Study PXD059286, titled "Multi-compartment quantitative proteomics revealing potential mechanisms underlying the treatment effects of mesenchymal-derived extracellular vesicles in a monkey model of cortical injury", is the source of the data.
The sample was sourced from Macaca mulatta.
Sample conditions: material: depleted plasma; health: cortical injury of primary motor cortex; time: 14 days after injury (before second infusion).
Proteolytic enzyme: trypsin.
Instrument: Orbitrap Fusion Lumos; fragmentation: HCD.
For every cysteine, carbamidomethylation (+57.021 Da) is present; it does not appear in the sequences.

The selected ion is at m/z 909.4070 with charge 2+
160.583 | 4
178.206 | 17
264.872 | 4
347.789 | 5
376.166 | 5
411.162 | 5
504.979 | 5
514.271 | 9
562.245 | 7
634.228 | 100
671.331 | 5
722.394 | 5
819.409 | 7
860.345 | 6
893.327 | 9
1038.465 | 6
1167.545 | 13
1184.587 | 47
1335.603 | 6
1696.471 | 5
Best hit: SRDCDPPGNPAHGYFK
Posterior probability: 60%
Peaks accounted for:
  634.228 b(5)
  1184.587 y(11)
  1167.545 y(11)-NH3
  514.271 y(4)
  819.409 y(7)